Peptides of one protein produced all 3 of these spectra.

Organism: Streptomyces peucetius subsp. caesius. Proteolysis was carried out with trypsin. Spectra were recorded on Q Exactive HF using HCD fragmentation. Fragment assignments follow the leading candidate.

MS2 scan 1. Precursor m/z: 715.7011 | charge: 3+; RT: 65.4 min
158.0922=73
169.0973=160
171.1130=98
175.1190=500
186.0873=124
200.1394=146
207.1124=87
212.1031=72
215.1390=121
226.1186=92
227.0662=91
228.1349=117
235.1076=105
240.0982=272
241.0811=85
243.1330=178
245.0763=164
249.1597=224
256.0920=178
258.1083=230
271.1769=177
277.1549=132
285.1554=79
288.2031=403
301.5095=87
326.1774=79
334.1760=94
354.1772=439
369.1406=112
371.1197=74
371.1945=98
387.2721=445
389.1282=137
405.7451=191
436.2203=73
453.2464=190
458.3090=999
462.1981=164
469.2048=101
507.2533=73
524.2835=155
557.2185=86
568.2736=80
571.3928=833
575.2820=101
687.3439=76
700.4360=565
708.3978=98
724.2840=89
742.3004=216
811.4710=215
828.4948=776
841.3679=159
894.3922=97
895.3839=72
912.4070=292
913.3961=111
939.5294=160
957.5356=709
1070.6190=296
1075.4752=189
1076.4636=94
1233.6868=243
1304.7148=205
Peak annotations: 158.0922 y1-NH3, 169.0973 int(PA), 171.1130 int(VA), 175.1190 y1, 186.0873 int(GQ), 200.1394 int(QV-CO), 207.1124 int(AY-CO), 215.1390 int(LE-CO), 226.1186 int(PAG), 227.0662 int(ED-H2O), 228.1349 int(QV), 235.1076 int(AY), 240.0982 int(EQ-H2O), 243.1330 int(LE), 245.0763 int(ED), 249.1597 int(YL-CO), 256.0920 b3-H2O, 258.1083 int(EQ), 271.1769 y2-NH3, 277.1549 int(YL), 285.1554 int(GQV), 288.2031 y2, 334.1760 int(VAY), 354.1772 int(PAGQ), 371.1197 b4-H2O, 371.1945 int(LEQ), 387.2721 y3, 389.1282 b4, 405.7451 y7-H2O++, 453.2464 int(PAGQV), 458.3090 y4, 524.2835 int(PAGQVA), 557.2185 b6, 571.3928 y5, 700.4360 y6, 724.2840 b8-H2O, 742.3004 b8, 811.4710 y7-NH3, 828.4948 y7, 841.3679 b9, 894.3922 b10-H2O, 895.3839 b10-NH3, 912.4070 b10, 939.5294 y8-H2O, 957.5356 y8, 1070.6190 y9, 1075.4752 b11, 1233.6868 y10, 1304.7148 y11
Interpretation: GSEDPAGQVAYLEQEIAVLR
Estimated confidence: 0.99
Could also be: none found

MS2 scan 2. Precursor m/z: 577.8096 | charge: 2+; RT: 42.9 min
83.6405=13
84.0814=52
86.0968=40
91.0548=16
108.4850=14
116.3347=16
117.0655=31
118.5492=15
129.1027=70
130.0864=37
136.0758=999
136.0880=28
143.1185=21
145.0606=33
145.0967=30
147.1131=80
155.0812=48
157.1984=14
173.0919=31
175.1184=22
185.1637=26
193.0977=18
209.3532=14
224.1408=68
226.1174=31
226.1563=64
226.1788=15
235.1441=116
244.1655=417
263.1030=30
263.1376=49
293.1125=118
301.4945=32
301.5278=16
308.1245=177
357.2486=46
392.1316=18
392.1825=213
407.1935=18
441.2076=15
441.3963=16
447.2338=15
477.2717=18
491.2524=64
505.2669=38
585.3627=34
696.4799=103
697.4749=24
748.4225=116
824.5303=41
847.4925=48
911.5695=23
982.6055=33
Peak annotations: 84.0814 imm(K-NH3), 86.0968 imm(L/I), 117.0655 a2, 129.1027 y1-H2O, 130.0864 y1-NH3, 136.0758 imm(Y), 145.0606 b2, 147.1131 y1, 226.1563 y2-H2O, 235.1441 int(YV-CO), 244.1655 y2, 263.1376 int(YV), 293.1125 int(YE), 308.1245 b3, 357.2486 y3, 392.1825 int(VYE), 407.1935 b4, 491.2524 int(VYEV), 505.2669 int(YEVI), 585.3627 y5, 748.4225 y6, 847.4925 y7
Interpretation: SGYVYEVIPK
Estimated confidence: 0.99
Could also be: none found

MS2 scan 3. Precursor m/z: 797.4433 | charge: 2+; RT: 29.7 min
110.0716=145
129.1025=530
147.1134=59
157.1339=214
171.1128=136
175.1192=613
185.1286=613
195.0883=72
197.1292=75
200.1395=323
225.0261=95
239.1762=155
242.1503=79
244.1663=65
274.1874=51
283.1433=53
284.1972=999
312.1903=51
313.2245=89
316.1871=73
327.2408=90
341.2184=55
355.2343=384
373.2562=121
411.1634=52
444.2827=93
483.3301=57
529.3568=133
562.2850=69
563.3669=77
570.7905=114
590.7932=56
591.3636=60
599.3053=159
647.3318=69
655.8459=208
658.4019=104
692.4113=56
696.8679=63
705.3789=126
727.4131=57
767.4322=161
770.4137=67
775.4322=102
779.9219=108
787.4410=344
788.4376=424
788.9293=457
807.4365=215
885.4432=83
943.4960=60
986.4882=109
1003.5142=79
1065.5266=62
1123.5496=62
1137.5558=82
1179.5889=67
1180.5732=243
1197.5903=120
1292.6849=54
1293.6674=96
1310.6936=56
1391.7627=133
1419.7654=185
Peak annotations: 110.0716 imm(H), 157.1339 a2, 171.1128 int(IG), 175.1192 y1, 185.1286 b2, 195.0883 int(GH), 274.1874 y2, 284.1972 b3, 373.2562 y3, 411.1634 int(GHTD), 529.3568 y4, 562.2850 y9-NH3++, 563.3669 a6, 570.7905 y9++, 590.7932 y10-NH3++, 591.3636 b6, 599.3053 y10++, 647.3318 y11-NH3++, 655.8459 y11++, 658.4019 y5, 692.4113 b7, 696.8679 y12-NH3++, 705.3789 y12++, 770.4137 y6-NH3, 787.4410 y6, 788.4376 precursor-H2O++, 788.9293 precursor-NH3++, 807.4365 b8, 885.4432 y7-NH3, 986.4882 y8-NH3, 1003.5142 y8, 1065.5266 b10, 1123.5496 y9-NH3, 1179.5889 y10-H2O, 1180.5732 y10-NH3, 1197.5903 y10, 1292.6849 y11-H2O, 1293.6674 y11-NH3, 1310.6936 y11, 1391.7627 a13, 1419.7654 b13
Interpretation: ALVIGHTDEERVVR
Estimated confidence: 0.99
Could also be: none found

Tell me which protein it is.
AAA ATPase forming ring-shaped complexes (arc, A0ABY6I318).

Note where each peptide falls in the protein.
GSEDPAGQVAYLEQEIAVLR (17-36), ALVIGHTDEERVVR (171-184), SGYVYEVIPK (206-215).

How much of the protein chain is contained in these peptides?
That is 44 of 588 residues, so 7%.